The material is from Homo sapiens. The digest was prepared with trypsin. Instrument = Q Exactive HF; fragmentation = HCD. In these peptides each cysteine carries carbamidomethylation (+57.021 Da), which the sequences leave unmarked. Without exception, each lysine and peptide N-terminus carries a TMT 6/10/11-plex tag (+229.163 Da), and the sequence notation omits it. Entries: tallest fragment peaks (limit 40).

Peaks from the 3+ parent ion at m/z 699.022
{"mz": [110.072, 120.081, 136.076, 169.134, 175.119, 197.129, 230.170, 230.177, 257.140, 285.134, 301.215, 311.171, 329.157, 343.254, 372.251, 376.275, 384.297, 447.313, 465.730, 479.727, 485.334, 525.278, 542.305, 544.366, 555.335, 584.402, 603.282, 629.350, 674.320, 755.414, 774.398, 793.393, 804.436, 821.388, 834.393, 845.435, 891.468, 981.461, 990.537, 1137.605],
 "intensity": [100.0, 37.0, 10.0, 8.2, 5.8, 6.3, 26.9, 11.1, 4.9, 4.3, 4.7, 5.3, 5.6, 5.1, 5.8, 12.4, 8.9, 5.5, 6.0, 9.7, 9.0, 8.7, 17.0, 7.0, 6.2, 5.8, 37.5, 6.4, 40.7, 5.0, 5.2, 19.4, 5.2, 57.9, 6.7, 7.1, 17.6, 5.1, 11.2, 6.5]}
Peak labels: 175.119: y1+ +R; 542.305: y5+; 804.436: y7+ +YV; 891.468: y8+ +S; 990.537: y9+ +V; 1137.605: y10+ +F; 603.282: b3+ +EED; 674.320: b4+ +A; 821.388: b5+ +F; 479.727: b6++ +H; 329.157: y3-NH3+; 525.278: y5-NH3+; 793.393: a5+; 169.134: int(VP-CO); 197.129: int(VP); 257.140: int(FH-CO); 285.134: int(FH); 311.171: int(PVN); 110.072: immonium H; 120.081: immonium F; 136.076: immonium Y; 230.170: cleaved tag
Proposed sequence: EEDAFHFVSYVPVNGR [99%]
Modified residues: only the fixed ones | Theoretical neutral mass: 2094.0373 Da | Intensity explained: 78% | Protein match: Ubiquitin carboxyl-terminal hydrolase isozyme L5 (UCHL5, Q9Y5K5) | Species: Homo sapiens | Neutral mass: 2094.044 Da